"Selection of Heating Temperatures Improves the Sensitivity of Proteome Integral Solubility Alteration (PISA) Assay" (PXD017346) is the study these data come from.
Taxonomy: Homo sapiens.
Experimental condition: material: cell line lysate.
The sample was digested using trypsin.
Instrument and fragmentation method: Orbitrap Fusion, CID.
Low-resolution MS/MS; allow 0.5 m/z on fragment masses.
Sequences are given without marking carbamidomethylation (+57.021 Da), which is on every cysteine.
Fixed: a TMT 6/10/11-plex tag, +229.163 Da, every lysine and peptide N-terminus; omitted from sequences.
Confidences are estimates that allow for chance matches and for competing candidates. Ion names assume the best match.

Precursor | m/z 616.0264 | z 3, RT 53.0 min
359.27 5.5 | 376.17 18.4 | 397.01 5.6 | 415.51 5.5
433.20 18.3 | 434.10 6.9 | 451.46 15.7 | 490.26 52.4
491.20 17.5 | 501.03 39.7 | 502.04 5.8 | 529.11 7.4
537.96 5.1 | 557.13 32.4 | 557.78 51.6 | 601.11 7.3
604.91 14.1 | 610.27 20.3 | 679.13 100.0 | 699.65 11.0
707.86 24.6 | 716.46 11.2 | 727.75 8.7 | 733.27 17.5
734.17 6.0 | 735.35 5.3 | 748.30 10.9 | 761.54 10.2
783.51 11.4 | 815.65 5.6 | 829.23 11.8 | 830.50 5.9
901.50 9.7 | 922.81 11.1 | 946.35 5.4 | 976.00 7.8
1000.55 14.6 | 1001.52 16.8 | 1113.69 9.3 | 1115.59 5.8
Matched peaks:
y1 +K	376.17
y2 +G	433.20
y3 +G	490.26
y5 +NE	733.27
b5	901.50
b6 +V	1000.55
b6^2+	501.03
b7 +I	1113.69
b7^2+	557.78
b9^2+ +NE	679.13
b10^2+ +G	707.86
y1-17	359.27
parent-18^3+	610.27
y2 isotope	434.10
y3 isotope	491.20
y5 isotope	734.17
What it could be:
  LWPFQVINEGGK 0.99
Elemental formula: C82[13C]8H138N18[15N]2O21
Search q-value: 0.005
Source protein: Heat shock 70 kDa protein 1-like (HSPA1L, P34931)
Precursor neutral mass: 1845.057 Da